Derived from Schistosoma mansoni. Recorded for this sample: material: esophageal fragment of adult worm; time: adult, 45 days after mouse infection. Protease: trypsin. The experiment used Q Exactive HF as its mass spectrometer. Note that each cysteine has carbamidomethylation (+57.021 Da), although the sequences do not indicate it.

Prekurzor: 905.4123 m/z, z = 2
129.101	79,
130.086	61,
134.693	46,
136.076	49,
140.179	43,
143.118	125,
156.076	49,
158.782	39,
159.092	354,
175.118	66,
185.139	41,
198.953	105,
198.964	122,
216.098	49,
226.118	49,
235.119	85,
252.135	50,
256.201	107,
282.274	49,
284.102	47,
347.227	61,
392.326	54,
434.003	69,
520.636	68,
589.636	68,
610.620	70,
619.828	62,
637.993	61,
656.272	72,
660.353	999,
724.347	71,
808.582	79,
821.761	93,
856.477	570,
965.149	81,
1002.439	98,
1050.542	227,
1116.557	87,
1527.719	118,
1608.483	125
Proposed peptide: FDWNMMEPVPSESIK (prob. 90%)
Modifications: none | Elemental formula: C81H120N18O25S2 | Mass error: -0.7 ppm | Matched intensity: 47% | Protein: UTP--glucose-1-phosphate uridylyltransferase (A0A3Q0KM39) | Protein's organism: Schistosoma mansoni | Precursor neutral mass: 1808.810 Da | Residues the ladder does not order: F1-M5, M6-E7, P8-V9, P10-E12, S13-K15
Explained peaks: 347.227 is y3; 660.353 is y6; 856.477 is y8; 1116.557 is y10; 129.101 is y1-18; 130.086 is y1-17; 159.092 is Imm-W